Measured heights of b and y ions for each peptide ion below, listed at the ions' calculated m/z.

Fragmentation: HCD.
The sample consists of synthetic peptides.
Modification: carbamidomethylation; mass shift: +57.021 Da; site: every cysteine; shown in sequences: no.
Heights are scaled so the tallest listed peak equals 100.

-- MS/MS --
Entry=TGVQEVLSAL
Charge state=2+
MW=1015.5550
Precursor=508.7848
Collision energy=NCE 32
Ion m/z,relative abundance [%],annotation
814.4305,3.2,b8
727.3985,13.5,b7
614.3144,56.2,b6
515.2460,37.3,b5
386.2034,14.6,b4
290.1711,12.3,y3
258.1448,10.1,b3
203.1390,61.5,y2
159.0764,43.0,b2
132.1019,100.0,y1

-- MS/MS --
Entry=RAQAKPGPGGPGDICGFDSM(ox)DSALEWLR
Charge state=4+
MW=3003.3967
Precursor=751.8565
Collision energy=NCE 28
Ion m/z,relative abundance [%],annotation
1338.5995,7.8,y11
1223.5725,13.9,y10
1189.6073,6.2,b13
1145.0048,10.8,b23++
1136.5405,13.5,y9
1065.9702,4.9,b21++
989.5051,51.9,y8
934.9390,12.2,b19++
926.4268,22.7,y26+++
920.5061,4.4,b10
891.4230,57.1,b18++
874.4781,42.0,y7
833.9095,26.3,b17++
787.4461,43.0,y6
760.3754,63.4,b16++
739.9932,4.1,b22+++
731.8646,63.6,b15++
716.4090,52.6,y5
651.8493,60.0,b14++
623.6285,6.8,b19+++
603.3250,42.1,y4
595.3073,100.0,b13++
555.3362,21.3,b5
537.7938,7.8,b12++
507.2527,4.7,b16+++
474.2823,39.0,y3
427.2412,13.5,b4
356.2041,4.4,b3
288.2030,17.1,y2
175.1190,26.8,y1

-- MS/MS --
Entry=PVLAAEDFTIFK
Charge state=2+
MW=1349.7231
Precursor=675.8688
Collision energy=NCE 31
Ion m/z,relative abundance [%],annotation
1253.6776,11.5,y11
1154.6093,85.4,y10
1041.5251,57.3,y9
970.4880,44.9,y8
944.4724,3.5,b9
899.4509,17.3,y7
843.4247,5.1,b8
770.4083,9.2,y6
696.3563,4.1,b7
655.3813,10.9,y5
581.3293,2.9,b6
577.8082,1.6,y10++
508.3130,6.3,y4
452.2867,5.8,b5
407.2653,6.4,y3
381.2496,19.4,b4
310.2125,41.4,b3
294.1812,15.7,y2
197.1284,100.0,b2
147.1128,5.6,y1

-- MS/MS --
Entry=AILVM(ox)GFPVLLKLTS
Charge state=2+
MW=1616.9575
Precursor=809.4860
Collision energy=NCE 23
Ion m/z,relative abundance [%],annotation
1320.7595,28.6,y12
1221.6912,54.7,y11
1170.6956,38.2,b11
1074.6558,54.2,y10
944.5274,35.3,b9
870.5659,100.0,y8
756.9647,53.9,b14++
748.4062,58.6,b7
717.4255,46.8,y13++
706.4409,28.8,b13++
674.4447,28.8,y6
660.8834,36.4,y12++
561.3607,27.7,y5
544.3163,21.2,b5
448.2766,68.1,y4
397.2809,40.0,b4
298.2125,57.9,b3
207.0975,20.0,y2
185.1284,36.2,b2

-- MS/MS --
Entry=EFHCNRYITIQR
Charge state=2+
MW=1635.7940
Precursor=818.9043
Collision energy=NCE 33
Ion m/z,relative abundance [%],annotation
1462.6896,26.3,b11
1334.6310,11.6,b10
844.3519,13.4,b6
793.4567,30.9,y6
754.3830,87.6,y11++
680.8488,24.5,y10++
630.3933,15.2,y5
611.2771,25.0,b9++
517.3093,27.1,y4
504.2112,10.4,b7++
414.1772,51.1,b3
175.1190,100.0,y1

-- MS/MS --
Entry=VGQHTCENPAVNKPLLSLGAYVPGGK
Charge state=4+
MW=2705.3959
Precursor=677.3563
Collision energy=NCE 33
Ion m/z,relative abundance [%],annotation
1435.6747,0.3,b13
1307.5797,1.7,b12
1271.7358,4.4,y13
1193.5367,3.3,b11
1174.6830,0.4,y12
1094.4684,2.5,b10
1061.5990,0.8,y11
1044.0387,0.3,b20++
1023.4313,0.4,b9
1008.5202,0.4,b19++
948.5149,4.0,y10
926.3785,16.5,b8
923.4674,1.7,b17++
891.0197,2.6,y18++
879.9514,0.7,b16++
861.4828,2.4,y9
842.4932,1.5,y17++
823.4094,1.0,b15++
812.3356,4.6,b7
806.9747,2.4,y16++
766.8674,0.6,b14++
757.4405,1.3,y15++
748.3988,22.4,y8
718.3410,0.2,b13++
700.4190,1.3,y14++
691.3774,5.4,y7
683.2930,2.0,b6
675.3774,0.2,y20+++
654.2935,0.5,b12++
636.3715,1.5,y13++
620.3402,9.8,y6
597.2720,1.0,b11++
594.3488,1.9,y18+++
547.7378,4.3,b10++
523.2623,3.1,b5
512.2192,5.9,b9++
479.2297,0.5,b13+++
463.6929,14.7,b8++
457.2769,11.7,y5
431.2451,1.1,y9++
422.2146,3.1,b4
406.6714,1.8,b7++
374.7030,0.3,y8++
358.2085,100.0,y4
346.1923,0.6,y7++
342.1501,0.5,b6++
310.6738,1.2,y6++
285.1557,1.2,b3
261.1557,5.4,y3
204.1343,3.9,y2
179.6079,0.7,y4++
157.0972,0.9,b2
147.1128,1.3,y1

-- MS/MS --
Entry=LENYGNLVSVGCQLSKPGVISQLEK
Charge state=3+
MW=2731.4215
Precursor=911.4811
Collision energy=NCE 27
Ion m/z,relative abundance [%],annotation
1829.9790,2.3,y17
1643.8785,4.3,y15
1426.8264,1.8,y13
1310.1760,2.5,y24++
1298.7678,3.8,y12
1245.6547,22.6,y23++
1229.1439,1.5,b23++
1188.6332,17.4,y22++
1185.6837,9.9,y11
1108.5726,7.4,b21++
1107.1016,62.0,y21++
1089.5575,1.5,b10
1078.5908,14.7,y20++
1021.5693,24.4,y19++
970.5568,47.6,y9
965.0273,72.5,y18++
915.4931,100.0,y17++
903.4570,5.1,b8
873.5040,3.2,y8
871.9771,16.1,y16++
822.4429,39.7,y15++
804.3887,9.8,b7
793.9322,5.1,y14++
717.4141,6.3,y6
713.9169,2.3,y13++
691.3046,6.7,b6
649.8876,2.5,y12++
604.3301,9.0,y5
593.3455,2.7,y11++
577.2617,3.8,b5
549.8295,2.7,y10++
520.2402,8.6,b4
517.2980,1.9,y4
485.7820,2.2,y9++
389.2395,4.8,y3
357.1768,38.1,b3
276.1554,4.1,y2
243.1339,35.5,b2
147.1128,2.5,y1

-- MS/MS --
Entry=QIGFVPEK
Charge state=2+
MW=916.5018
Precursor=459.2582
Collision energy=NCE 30
Ion m/z,relative abundance [%],annotation
789.4505,4.0,y7
771.4036,2.7,b7
676.3665,59.4,y6
619.3450,5.3,y5
472.2766,34.7,y4
446.2398,2.7,b4
373.2082,100.0,y3
310.1761,1.5,y5++
299.1714,3.2,b3
276.1554,5.9,y2
242.1499,7.4,b2
147.1128,25.7,y1

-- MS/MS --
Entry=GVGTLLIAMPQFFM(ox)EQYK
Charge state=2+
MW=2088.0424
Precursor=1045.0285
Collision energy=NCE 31
Ion m/z,relative abundance [%],annotation
1661.8066,6.3,y13
1548.7225,27.2,y12
1435.6384,58.6,y11
1375.7443,5.5,b13
1364.6013,28.8,y10
1233.5609,100.0,y9
1008.4495,12.1,y7
861.3811,13.9,y6
714.3127,6.3,y5
617.2841,5.4,y9++
567.2773,5.3,y4
541.3344,7.9,b6
428.2504,12.9,b5
315.1663,6.4,b4
147.1128,2.9,y1